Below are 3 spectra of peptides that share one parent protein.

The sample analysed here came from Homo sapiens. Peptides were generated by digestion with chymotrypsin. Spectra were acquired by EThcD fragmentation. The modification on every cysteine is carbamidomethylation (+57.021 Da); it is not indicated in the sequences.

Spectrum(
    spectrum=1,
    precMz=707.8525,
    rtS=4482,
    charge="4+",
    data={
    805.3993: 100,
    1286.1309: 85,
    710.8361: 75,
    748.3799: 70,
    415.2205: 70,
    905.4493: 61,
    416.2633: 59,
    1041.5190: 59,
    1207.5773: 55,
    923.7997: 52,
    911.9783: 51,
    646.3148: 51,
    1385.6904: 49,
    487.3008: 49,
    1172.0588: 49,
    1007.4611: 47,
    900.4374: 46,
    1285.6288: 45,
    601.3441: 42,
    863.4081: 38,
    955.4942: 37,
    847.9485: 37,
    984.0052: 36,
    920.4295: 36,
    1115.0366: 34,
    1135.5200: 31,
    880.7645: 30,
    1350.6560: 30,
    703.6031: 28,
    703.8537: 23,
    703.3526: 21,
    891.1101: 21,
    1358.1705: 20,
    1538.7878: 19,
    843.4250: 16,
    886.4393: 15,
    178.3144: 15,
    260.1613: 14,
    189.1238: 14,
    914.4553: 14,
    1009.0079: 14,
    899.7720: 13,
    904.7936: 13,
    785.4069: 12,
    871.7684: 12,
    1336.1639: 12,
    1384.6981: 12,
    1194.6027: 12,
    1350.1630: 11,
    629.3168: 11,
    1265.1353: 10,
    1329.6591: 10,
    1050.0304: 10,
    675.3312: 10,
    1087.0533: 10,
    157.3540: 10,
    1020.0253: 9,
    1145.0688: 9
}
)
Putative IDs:
1. IERANM[Oxidation]DGSQRERLIEEGVDVPEGL - 0.99
Ions assigned: 805.3993 (b21^3+); 1286.1309 (z23^2+ isotope); 710.8361 (c12^2+); 748.3799 (c6); 415.2205 (y4); 905.4493 (c24^3+); 416.2633 (c3); 1041.5190 (z19^2+); 911.9783 (z16^2+); 646.3148 (c11^2+); 487.3008 (c4); 1172.0588 (z21^2+); 1007.4611 (c9); 900.4374 (z24^3+); 1285.6288 (z23^2+); 601.3441 (c5); 863.4081 (c7); 955.4942 (z17^2+); 847.9485 (z15^2+); 984.0052 (z18^2+); 920.4295 (c8); 1115.0366 (z20^2+); 1135.5200 (c10); 880.7645 (b23^3+); 703.6031 (p-NH3^4+); 703.8537 (p-NH3^4+ isotope); 703.3526 (p-H2O^4+); 1358.1705 (y24^2+); 1538.7878 (z14); 843.4250 (c22^3+); 886.4393 (c23^3+); 260.1613 (c2); 189.1238 (y2); 914.4553 (y9); 899.7720 (b24^3+); 785.4069 (y8); 629.3168 (y6)

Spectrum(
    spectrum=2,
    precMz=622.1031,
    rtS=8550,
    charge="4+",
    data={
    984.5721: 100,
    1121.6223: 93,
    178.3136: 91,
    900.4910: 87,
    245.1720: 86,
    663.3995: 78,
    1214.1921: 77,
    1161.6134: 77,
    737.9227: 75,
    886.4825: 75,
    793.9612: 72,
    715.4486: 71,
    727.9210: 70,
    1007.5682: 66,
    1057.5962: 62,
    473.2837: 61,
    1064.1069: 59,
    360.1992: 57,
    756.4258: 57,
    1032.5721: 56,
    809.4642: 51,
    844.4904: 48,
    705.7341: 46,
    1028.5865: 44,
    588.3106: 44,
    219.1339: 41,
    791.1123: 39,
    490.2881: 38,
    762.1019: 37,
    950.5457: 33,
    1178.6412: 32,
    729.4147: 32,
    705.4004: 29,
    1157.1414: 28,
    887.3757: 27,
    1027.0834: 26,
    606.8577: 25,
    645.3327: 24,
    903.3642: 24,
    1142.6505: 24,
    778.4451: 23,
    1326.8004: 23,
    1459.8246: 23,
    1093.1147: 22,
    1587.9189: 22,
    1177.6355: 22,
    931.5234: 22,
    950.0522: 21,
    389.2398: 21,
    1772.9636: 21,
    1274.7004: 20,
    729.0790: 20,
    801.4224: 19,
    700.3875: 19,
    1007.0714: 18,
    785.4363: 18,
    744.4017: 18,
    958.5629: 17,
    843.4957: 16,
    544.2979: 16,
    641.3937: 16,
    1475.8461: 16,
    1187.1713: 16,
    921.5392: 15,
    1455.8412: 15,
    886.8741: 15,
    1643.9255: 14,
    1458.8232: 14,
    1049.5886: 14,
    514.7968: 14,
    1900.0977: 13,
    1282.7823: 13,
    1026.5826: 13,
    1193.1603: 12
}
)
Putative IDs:
1. RADLDGVGVKALLETSEKITAVSL - 0.99
Ions assigned: 1121.6223 (z22^2+); 900.4910 (c9); 245.1720 (c2); 663.3995 (c13^2+); 1161.6134 (z11); 737.9227 (y14^2+); 886.4825 (c17^2+); 793.9612 (z15^2+); 715.4486 (z7); 727.9210 (c14^2+); 1007.5682 (z20^2+); 1057.5962 (c20^2+); 473.2837 (c4); 1064.1069 (z21^2+); 360.1992 (c3); 756.4258 (b22^3+); 1032.5721 (z10); 844.4904 (z8); 705.7341 (c20^3+ isotope); 1028.5865 (c10); 588.3106 (c5); 219.1339 (y2); 791.1123 (c23^3+); 490.2881 (y5); 762.1019 (c22^3+); 950.5457 (z19^2+ isotope); 729.4147 (y14-NH3^2+); 705.4004 (c20^3+); 1157.1414 (z23^2+); 606.8577 (c12^2+); 645.3327 (c6); 1142.6505 (c22^2+); 778.4451 (c15^2+); 1459.8246 (z14+H); 1093.1147 (c21^2+); 1587.9189 (z15+H); 1177.6355 (y11); 931.5234 (z9); 950.0522 (z19^2+); 389.2398 (y4); 1274.7004 (z12); 729.0790 (c21^3+); 801.4224 (c8); 1007.0714 (c19^2+); 785.4363 (b23^3+); 744.4017 (c7); 843.4957 (z16^2+); 921.5392 (z18^2+); 1458.8232 (z14); 514.7968 (c10^2+); 1900.0977 (z19+H)

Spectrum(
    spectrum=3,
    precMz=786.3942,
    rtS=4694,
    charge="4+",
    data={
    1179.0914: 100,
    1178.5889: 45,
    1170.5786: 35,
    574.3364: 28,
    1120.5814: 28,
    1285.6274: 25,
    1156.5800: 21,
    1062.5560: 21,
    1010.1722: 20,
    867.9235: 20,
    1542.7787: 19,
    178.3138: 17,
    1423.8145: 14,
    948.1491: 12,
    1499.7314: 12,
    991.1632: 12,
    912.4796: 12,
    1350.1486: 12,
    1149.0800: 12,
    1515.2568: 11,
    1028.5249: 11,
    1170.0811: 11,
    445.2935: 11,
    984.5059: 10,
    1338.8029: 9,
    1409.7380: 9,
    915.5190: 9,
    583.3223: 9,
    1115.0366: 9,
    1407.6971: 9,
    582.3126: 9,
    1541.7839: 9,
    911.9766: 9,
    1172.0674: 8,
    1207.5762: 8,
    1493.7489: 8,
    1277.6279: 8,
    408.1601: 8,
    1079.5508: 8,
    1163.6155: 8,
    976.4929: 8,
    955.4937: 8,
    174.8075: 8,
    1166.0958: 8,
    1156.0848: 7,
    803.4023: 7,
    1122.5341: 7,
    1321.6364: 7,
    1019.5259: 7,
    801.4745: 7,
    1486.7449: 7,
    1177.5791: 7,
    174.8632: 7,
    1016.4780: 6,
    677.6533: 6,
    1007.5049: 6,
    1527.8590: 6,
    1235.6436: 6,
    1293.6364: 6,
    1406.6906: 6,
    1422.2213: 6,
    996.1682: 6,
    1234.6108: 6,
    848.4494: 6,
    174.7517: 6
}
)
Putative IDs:
1. KWIERANM[Oxidation]DGSQRERLIEEGVDVPEGL - 0.99
Ions assigned: 1170.5786 (b19-H2O^2+); 574.3364 (c4); 1285.6274 (z23^2+); 1156.5800 (y11); 1062.5560 (c8); 1010.1722 (c26^3+); 867.9235 (c14^2+); 948.1491 (c24^3+); 1499.7314 (z26^2+); 991.1632 (c25^3+); 912.4796 (z16^2+ isotope); 1350.1486 (z24^2+); 445.2935 (c3); 1409.7380 (z13); 915.5190 (c7); 1115.0366 (z20^2+); 911.9766 (z16^2+); 1172.0674 (z21^2+); 1207.5762 (z22^2+); 955.4937 (z17^2+); 803.4023 (c13^2+); 1321.6364 (c11); 801.4745 (c6); 1177.5791 (c9); 1293.6364 (y23^2+); 1406.6906 (z25^2+); 1234.6108 (c10)

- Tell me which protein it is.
  Pro-epidermal growth factor (EGF, P01133).

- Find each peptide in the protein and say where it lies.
  RADLDGVGVKALLETSEKITAVSL (184-207), KWIERANMDGSQRERLIEEGVDVPEGL (534-560), IERANMDGSQRERLIEEGVDVPEGL (536-560).

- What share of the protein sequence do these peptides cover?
  The peptides include 51 of the 1207 residues of the protein (4%).